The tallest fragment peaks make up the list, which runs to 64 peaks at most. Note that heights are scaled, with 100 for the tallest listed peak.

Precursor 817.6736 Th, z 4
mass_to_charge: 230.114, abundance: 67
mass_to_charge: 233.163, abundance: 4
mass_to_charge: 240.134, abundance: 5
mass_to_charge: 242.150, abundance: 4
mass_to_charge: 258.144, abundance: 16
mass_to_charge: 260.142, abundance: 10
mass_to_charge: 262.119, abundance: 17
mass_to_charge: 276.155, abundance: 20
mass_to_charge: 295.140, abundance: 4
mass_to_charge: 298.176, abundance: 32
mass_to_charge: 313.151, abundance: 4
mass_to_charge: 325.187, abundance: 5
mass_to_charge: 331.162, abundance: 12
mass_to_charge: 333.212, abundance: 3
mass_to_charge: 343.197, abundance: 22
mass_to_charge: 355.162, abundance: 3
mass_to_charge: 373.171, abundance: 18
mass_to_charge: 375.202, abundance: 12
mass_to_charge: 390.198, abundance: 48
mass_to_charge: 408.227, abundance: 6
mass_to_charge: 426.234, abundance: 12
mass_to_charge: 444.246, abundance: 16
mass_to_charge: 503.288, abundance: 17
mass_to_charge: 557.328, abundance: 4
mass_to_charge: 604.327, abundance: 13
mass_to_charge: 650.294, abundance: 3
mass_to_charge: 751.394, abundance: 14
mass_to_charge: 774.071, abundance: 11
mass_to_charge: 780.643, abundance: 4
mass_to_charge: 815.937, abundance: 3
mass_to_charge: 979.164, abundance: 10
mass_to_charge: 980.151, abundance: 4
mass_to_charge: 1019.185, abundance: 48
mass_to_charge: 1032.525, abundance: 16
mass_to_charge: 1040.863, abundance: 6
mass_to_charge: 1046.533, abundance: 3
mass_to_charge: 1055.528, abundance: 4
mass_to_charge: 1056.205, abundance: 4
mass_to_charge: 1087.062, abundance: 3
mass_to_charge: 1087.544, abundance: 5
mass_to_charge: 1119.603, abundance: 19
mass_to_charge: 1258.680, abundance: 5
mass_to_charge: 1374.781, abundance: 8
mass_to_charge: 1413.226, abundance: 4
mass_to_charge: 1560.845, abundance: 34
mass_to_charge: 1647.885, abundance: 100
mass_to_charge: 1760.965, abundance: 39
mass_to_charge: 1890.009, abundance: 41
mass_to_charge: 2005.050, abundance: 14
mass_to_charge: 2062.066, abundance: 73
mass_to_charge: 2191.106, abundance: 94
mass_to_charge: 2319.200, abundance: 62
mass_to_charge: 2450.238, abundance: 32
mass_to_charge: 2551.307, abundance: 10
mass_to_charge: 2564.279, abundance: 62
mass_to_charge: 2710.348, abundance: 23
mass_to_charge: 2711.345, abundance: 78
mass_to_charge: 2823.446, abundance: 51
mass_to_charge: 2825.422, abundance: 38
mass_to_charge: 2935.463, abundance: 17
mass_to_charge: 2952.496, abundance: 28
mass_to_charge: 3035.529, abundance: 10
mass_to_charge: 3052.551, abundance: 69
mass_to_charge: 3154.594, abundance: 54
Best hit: LTTQLFNMKEGDEISWVRPTGIFTINEK
Certainty: 99%
Error: +0.2 ppm; Intensity explained: 78%; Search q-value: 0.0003; Species: Nitrososphaera viennensis
Fragment ions: 276.155 [y(2)], 390.198 [y(3)], 503.288 [y(4)], 604.327 [y(5)], 751.394 [y(6)], 1119.603 [y(10)], 1374.781 [y(12)], 1560.845 [y(13)], 1647.885 [y(14)], 1760.965 [y(15)], 1890.009 [y(16)], 2005.050 [y(17)], 2062.066 [y(18)], 2191.106 [y(19)], 2319.200 [y(20)], 2450.238 [y(21)], 2564.279 [y(22)], 2711.345 [y(23)], 2952.496 [y(25)], 3154.594 [y(27)], 444.246 [b(4)], 557.328 [b(5)], 258.144 [y(2)-H2O], 373.171 [y(3)-NH3], 1258.680 [y(11)-NH3], 815.937 [y(14)-NH3^2], 1087.062 [y(19)-H2O^2], 1087.544 [y(19)-NH3^2], 2935.463 [y(25)-NH3], 3035.529 [y(26)-H2O], 298.176 [b(3)-H2O], 426.234 [b(4)-H2O], 230.114 [int TQ], 242.150 [int QL], 260.142 [int MK], 262.119 [int FN], 313.151 [int TTQ-H2O], 325.187 [int TQL-H2O], 331.162 [int TTQ], 343.197 [int TQL], 375.202 [int LFN]

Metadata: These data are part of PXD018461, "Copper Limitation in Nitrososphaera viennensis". Biological source: Nitrososphaera viennensis EN76. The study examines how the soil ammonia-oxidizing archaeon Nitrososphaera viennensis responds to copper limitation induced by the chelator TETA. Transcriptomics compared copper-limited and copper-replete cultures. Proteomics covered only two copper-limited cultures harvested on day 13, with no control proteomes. The sample: strain: EN76; material: cells; treatment: copper limitation (TETA chelator); time: 13 days; extract: TRIzol protein extract. The enzyme used for digestion was trypsin. Instrument: Q Exactive Plus. Fragments with a clear isotope pattern were recalculated as singly charged ions.